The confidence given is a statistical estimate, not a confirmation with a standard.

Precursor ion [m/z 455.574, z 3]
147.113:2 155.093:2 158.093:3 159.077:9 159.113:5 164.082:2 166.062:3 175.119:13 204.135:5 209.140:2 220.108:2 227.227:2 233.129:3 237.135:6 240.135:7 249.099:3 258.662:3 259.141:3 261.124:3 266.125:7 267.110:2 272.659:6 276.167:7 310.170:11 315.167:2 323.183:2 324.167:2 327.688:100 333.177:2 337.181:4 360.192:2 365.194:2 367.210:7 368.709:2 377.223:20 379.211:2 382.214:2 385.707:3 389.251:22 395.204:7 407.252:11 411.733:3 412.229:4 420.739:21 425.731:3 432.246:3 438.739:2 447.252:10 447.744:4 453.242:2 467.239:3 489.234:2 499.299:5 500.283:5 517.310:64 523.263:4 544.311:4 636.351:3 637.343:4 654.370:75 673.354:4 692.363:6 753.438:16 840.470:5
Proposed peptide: RLHHEPYVEGK (0.90)
PTMs: none
Calculated mass: 1363.6997 Da
Explained intensity: 10%
Bonds covered: 8 of 10
Species: Danio rerio
Neutral mass: 1363.700 Da
Annotation:
147.113 2 y1
155.093 2 unknown
158.093 3 unknown
159.077 9 unknown
159.113 5 unknown
164.082 2 unknown
166.062 3 unknown
175.119 13 unknown
204.135 5 y2
209.140 2 unknown
220.108 2 unknown
227.227 2 unknown
233.129 3 unknown
237.135 6 unknown
240.135 7 unknown
249.099 3 unknown
258.662 3 unknown
259.141 3 unknown
261.124 3 unknown
266.125 7 unknown
267.110 2 unknown
272.659 6 b4^2
276.167 7 unknown
310.170 11 unknown
315.167 2 y3-18
323.183 2 unknown
324.167 2 unknown
327.688 100 unknown
333.177 2 y3
337.181 4 b5^2
360.192 2 unknown
365.194 2 unknown
367.210 7 unknown
368.709 2 unknown
377.223 20 unknown
379.211 2 unknown
382.214 2 unknown
385.707 3 b6^2
389.251 22 unknown
395.204 7 unknown
407.252 11 b3
411.733 3 unknown
412.229 4 unknown
420.739 21 unknown
425.731 3 unknown
432.246 3 y4
438.739 2 unknown
447.252 10 unknown
447.744 4 unknown
453.242 2 unknown
467.239 3 b7^2
489.234 2 unknown
499.299 5 unknown
500.283 5 unknown
517.310 64 unknown
523.263 4 unknown
544.311 4 b4
636.351 3 unknown
637.343 4 unknown
654.370 75 unknown
673.354 4 b5
692.363 6 y6
753.438 16 unknown
840.470 5 unknown
Probable second peptide in the scan: ASVHQLTR (2+, m/z 456.26): 159.077 is b2, 175.119 is y1, 276.167 is y2, 389.251 is y3, 395.204 is b4, 517.310 is y4, 523.263 is b5, 636.351 is b6, 654.370 is y5, 753.438 is y6, 840.470 is y7

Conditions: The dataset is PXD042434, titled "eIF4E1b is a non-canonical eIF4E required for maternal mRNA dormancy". Origin (species): Danio rerio. The peptides result from digestion with trypsin. The technique used to fragment the peptides was HCD.